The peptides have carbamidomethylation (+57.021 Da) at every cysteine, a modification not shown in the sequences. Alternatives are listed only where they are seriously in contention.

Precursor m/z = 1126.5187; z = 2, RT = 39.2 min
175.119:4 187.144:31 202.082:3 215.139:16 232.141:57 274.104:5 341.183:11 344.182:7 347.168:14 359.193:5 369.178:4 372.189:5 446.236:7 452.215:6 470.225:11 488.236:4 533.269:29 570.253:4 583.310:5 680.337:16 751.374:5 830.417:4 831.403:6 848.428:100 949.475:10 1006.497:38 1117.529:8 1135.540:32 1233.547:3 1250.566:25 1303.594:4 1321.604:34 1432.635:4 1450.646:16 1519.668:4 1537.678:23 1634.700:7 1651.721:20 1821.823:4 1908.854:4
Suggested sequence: TIESGLNSEADEGTPAFSVDGR (99%)
Modifications: none
Precursor error: -0.5 ppm
Intensity explained: 94%
Bonds covered: 20 of 21
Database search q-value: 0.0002
Precursor neutral mass: 2251.023 Da
Residues the ladder does not order: T1-I2
Annotated peaks: 175.12 = y1; 232.14 = y2; 347.17 = y3; 446.24 = y4; 533.27 = y5; 680.34 = y6; 751.37 = y7; 848.43 = y8; 949.48 = y9; 1006.50 = y10; 1135.54 = y11; 1250.57 = y12; 1321.60 = y13; 1450.65 = y14; 1537.68 = y15; 1651.72 = y16; 1821.82 = y18; 1908.85 = y19; 215.14 = b2; 344.18 = b3; 488.24 = b5; 830.42 = y8-H2O; 831.40 = y8-NH3; 1233.55 = y12-NH3; 1303.59 = y13-H2O; 1432.64 = y14-H2O; 1519.67 = y15-H2O; 1634.70 = y16-NH3; 470.23 = b5-H2O; 583.31 = b6-H2O; 187.14 = a2; 202.08 = int. NS; 274.10 = int. ESG; 372.19 = int. SGLN

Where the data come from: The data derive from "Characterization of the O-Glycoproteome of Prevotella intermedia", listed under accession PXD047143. The origin of the sample is Prevotella intermedia ATCC 25611 = DSM 20706. Prevotella intermedia was fractionated into membrane, soluble, detergent-extracted inner membrane and outer membrane vesicle samples to characterise its O-glycoproteome. Some membrane and vesicle samples were partially deglycosylated with trifluoromethanesulfonic acid. Proteins were separated by SDS-PAGE into 12 gel segments, digested and analysed by LC-MS/MS. Recorded for this sample: strain: ATCC 25611. Digested with trypsin. Note that the instrument was Orbitrap Fusion Lumos.